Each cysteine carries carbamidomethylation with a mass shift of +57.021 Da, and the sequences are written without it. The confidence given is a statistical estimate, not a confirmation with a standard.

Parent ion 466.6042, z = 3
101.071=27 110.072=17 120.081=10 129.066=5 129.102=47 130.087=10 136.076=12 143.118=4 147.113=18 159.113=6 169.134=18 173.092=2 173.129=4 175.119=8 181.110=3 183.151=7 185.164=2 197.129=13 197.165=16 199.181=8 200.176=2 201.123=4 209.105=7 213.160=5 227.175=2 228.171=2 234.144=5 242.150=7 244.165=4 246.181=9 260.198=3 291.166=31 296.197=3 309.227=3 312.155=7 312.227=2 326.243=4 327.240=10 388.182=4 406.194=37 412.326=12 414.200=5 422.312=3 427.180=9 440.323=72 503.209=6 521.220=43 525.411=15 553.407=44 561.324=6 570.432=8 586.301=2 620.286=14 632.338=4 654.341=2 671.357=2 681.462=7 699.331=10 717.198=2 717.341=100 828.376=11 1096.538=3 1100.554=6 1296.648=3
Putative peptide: KVVIIQPVDN[Deamidated]GSK
Certainty: 0.99
Modifications: deamidation on N10 | Calculated monoisotopic mass: 1396.7926 Da | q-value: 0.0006 | Organism: Sordaria macrospora
Peak labels: 101.071: imm(Q), 129.102: y1-H2O, 130.087: y1-NH3, 147.113: y1, 169.134: int(PV-CO), 185.164: int(VI-CO), 197.129: int(PV), 199.181: int(II-CO), 200.176: a2, 213.160: int(VI), 227.175: int(II), 228.171: b2, 234.144: y2, 242.150: int(IQ), 291.166: y3, 309.227: b3-H2O, 312.155: int(PVD), 312.227: int(VVI), 326.243: int(VII), 327.240: b3, 388.182: y4-H2O, 406.194: y4, 412.326: a4, 414.200: y8-H2O++, 422.312: b4-H2O, 427.180: int(PVDN[Deamidated]), 440.323: b4, 503.209: y5-H2O, 521.220: y5, 525.411: a5, 553.407: b5, 620.286: y6, 681.462: b6, 699.331: y7-H2O, 717.341: y7, 828.376: y8-NH3

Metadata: The sample analysed here came from Sordaria macrospora. The sample: material: mycelium; medium: biomalt maize medium (BMM), liquid; time: 3 days growth; extract: anti-TagRFP-T pulldown, in-gel tryptic digest. Cleavage enzyme: trypsin. Instrument | Q Exactive HF. Where isotope peaks gave a fragment's charge, it was converted to its singly charged m/z.